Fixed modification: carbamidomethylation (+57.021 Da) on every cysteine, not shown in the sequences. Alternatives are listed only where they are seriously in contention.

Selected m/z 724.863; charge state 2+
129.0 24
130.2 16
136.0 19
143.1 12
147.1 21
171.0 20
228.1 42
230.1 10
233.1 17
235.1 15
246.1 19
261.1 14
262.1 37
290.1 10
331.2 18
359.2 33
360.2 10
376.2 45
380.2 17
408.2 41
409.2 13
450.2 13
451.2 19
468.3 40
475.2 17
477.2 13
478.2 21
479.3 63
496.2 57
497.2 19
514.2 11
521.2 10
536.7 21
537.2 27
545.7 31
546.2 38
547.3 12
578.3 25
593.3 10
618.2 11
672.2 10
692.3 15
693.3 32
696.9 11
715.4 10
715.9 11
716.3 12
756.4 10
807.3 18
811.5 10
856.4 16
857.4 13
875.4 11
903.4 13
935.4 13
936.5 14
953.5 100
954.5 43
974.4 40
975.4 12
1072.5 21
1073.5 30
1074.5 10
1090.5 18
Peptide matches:
  STGIHPYFAVNDK: 0.99
PTMs: none | Intensity explained: 67% | Bond coverage: 10 of 12 | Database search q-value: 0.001 | Organism: Trichodesmium erythraeum | Specificity: one end was not made by the enzyme
Peak annotations:
129.0 24 y1-18
130.2 16 n/a
136.0 19 imm(Y)
143.1 12 n/a
147.1 21 y1
171.0 20 b2-18
228.1 42 b3-18
230.1 10 n/a
233.1 17 n/a
235.1 15 n/a
246.1 19 b3
261.1 14 n/a
262.1 37 y2
290.1 10 n/a
331.2 18 a4
359.2 33 b4
360.2 10 b4 13C
376.2 45 y3
380.2 17 n/a
408.2 41 n/a
409.2 13 n/a
450.2 13 n/a
451.2 19 n/a
468.3 40 a5 or y8-18^2
475.2 17 y4
477.2 13 y8^2
478.2 21 b5-18
479.3 63 n/a
496.2 57 b5
497.2 19 b5 13C
514.2 11 n/a
521.2 10 n/a
536.7 21 n/a
537.2 27 n/a
545.7 31 y9^2
546.2 38 y5
547.3 12 y5 13C
578.3 25 n/a
593.3 10 b6
618.2 11 n/a
672.2 10 n/a
692.3 15 n/a
693.3 32 y6
696.9 11 n/a
715.4 10 n/a
715.9 11 p-18^2
716.3 12 n/a
756.4 10 b7
807.3 18 n/a
811.5 10 n/a
856.4 16 y7
857.4 13 n/a
875.4 11 a8
903.4 13 b8
935.4 13 y8-18
936.5 14 y8-17
953.5 100 y8
954.5 43 y8 13C
974.4 40 b9
975.4 12 b9 13C
1072.5 21 y9-18
1073.5 30 b10
1074.5 10 b10 13C
1090.5 18 y9

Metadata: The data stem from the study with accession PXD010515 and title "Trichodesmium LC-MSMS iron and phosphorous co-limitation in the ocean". Derived from Trichodesmium erythraeum IMS101. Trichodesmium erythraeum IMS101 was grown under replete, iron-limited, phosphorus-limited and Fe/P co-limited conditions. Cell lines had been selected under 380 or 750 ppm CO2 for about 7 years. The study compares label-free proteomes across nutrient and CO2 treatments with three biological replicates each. Peptides were produced with trypsin as the protease. The data come from Orbitrap Fusion. Low-resolution MS/MS; allow 0.5 m/z on fragment masses.